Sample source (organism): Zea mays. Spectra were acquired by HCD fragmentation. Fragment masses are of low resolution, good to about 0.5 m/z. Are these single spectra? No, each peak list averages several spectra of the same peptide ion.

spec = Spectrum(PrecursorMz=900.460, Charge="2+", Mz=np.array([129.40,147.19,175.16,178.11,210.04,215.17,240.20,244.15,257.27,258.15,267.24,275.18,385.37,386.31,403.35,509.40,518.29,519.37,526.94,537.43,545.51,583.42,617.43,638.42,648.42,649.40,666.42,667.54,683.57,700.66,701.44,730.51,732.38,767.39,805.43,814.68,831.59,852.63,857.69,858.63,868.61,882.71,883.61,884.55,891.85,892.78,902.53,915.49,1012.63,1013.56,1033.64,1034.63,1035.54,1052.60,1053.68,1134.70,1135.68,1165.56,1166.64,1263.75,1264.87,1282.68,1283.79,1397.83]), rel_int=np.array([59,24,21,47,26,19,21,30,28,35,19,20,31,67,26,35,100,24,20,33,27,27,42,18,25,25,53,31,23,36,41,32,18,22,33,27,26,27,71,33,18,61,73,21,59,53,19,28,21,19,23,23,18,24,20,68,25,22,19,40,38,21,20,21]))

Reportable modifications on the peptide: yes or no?
No, there is none to report.

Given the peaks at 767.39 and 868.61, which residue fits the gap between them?
They sit 101.22 apart, and that matches threonine (T) (residue mass 101.05).

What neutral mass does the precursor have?
1798.905 Da, from (m/z − 1.00728) × 2.

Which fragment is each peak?
147.19 = y1 +K | 275.18 = y2 +Q | 403.35 = y3 +Q | 518.29 = y4 +D | 617.43 = y5 +V | 730.51 = y6 +L | 831.59 = y7 +T | 1033.64 = y9 +TT | 1134.70 = y10 +T | 1263.75 = y11 +E | 814.68 = y14++ +LNH | 537.43 = b5 | 666.42 = b6 +E | 767.39 = b7 +T | 868.61 = b8 +T | 1282.68 = b12 | 1397.83 = b13 +D | 257.27 = y2-H2O | 385.37 = y3-H2O | 386.31 = y3-NH3 | 915.49 = y8-NH3 | 648.42 = b6-H2O | 1052.60 = b10-H2O | 509.40 = a5 | 638.42 = a6 | 891.85 = precursor-H2O++ | 1053.68 = b10-H2O isotope | 1135.68 = y10 isotope | 1264.87 = y11 isotope | 1283.79 = b12 isotope

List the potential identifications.
ATLNHETTTTLVDQQK
Posterior probability: 0.99